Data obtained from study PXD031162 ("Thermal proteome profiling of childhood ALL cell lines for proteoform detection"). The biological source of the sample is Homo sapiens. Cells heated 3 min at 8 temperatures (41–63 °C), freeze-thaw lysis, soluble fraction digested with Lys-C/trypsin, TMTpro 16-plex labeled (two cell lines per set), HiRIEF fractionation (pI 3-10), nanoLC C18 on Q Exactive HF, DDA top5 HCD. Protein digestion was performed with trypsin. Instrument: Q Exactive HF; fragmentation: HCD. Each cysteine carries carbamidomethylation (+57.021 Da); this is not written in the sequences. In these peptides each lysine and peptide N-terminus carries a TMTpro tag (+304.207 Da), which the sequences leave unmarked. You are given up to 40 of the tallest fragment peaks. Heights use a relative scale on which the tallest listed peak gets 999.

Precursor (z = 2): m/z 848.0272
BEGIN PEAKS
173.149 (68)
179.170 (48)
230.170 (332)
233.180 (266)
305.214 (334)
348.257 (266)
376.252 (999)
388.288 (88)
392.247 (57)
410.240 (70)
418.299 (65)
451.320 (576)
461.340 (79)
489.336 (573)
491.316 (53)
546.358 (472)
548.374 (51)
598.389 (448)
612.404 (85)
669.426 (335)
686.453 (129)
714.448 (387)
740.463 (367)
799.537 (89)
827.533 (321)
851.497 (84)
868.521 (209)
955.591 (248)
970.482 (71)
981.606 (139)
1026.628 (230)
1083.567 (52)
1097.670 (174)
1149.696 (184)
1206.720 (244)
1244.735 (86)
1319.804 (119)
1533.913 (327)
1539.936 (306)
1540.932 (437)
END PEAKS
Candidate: ALGPALQAAFK
Probability correct: 0.99
Runners-up: none
Mods: only the fixed ones; Theoretical neutral mass: 1694.0376 Da; Error: +1.3 ppm; Share of listed intensity explained: 76%; Backbone bonds with an ion: 9 of 10; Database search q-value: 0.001; Observed mass: 1694.040 Da; Specificity: one end was not made by the enzyme; Order not shown by the fragments: P4-A5
Ion assignments:
451.32 y1 +K
598.39 y2 +F
669.43 y3 +A
740.46 y4 +A
868.52 y5 +Q
981.61 y6 +L
1149.70 y8 +PA
1206.72 y9 +G
1319.80 y10 +L
376.25 b1 +A
489.34 b2 +L
546.36 b3 +G
714.45 b5 +PA
827.53 b6 +L
955.59 b7 +Q
1026.63 b8 +A
1097.67 b9 +A
1244.74 b10 +F
851.50 y5-NH3
348.26 a1
461.34 a2
686.45 a5
799.54 a6
410.24 PALQ internal
305.21 whole tag